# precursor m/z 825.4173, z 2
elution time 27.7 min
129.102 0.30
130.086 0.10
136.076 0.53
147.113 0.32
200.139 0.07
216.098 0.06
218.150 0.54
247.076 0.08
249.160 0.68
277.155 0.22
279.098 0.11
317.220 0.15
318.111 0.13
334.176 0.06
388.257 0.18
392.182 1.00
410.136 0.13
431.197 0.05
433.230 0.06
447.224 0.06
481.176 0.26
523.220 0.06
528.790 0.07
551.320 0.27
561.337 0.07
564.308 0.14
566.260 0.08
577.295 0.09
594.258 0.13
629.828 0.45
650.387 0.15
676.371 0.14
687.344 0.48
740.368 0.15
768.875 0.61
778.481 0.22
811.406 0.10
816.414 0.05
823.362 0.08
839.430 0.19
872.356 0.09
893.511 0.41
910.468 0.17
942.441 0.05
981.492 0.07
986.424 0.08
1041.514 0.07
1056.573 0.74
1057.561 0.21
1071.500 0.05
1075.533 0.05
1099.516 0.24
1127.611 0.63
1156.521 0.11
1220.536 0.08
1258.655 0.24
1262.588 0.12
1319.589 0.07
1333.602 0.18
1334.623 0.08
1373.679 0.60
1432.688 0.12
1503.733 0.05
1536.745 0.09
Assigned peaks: 147.113 y1 +K; 218.150 y2 +A; 317.220 y3 +V; 388.257 y4 +A; 551.320 y5 +Y; 650.387 y6 +V; 778.481 y7 +K; 893.511 y8 +D; 1056.573 y9 +Y; 528.790 y9^2+; 1127.611 y10 +A; 564.308 y10^2+; 1258.655 y11 +M; 629.828 y11^2+; 1373.679 y12 +D; 687.344 y12^2+; 1536.745 y13 +Y; 768.875 y13^2+; 277.155 b2 +IY; 392.182 b3 +D; 523.220 b4 +M; 594.258 b5 +A; 872.356 b7 +YD; 1099.516 b9 +KV; 1262.588 b10 +Y; 1333.602 b11 +A; 1432.688 b12 +V; 1503.733 b13 +A; 129.102 y1-18; 130.086 y1-17; 200.139 y2-18; 249.160 a2; 816.414 parent-18^2+; 247.076 internal DM; 279.098 internal YD; 318.111 internal DMA; 334.176 internal VYA; 410.136 internal YDM; 481.176 internal YDMA; 136.076 imm Y
Putative peptide: IYDMAYDKVYAVAK
Match confidence: 99%
Modifications: none
Formula: C77H116N16O22S
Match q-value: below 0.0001
From protein: Polyribonucleotide nucleotidyltransferase (pnp, F0RB86)
Protein positions: 248-261
Species: Cellulophaga lytica
Residues the ladder does not order: none

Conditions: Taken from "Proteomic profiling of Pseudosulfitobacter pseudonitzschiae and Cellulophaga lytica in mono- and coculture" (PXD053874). Organisms in this study: Cellulophaga lytica and Pseudosulfitobacter pseudonitzschiae. The sample: material: cells from agar colonies; medium: RMAR agar (1.2% agar). The protease here was trypsin. The instrument was Orbitrap Exploris 480, and the fragmentation method was HCD.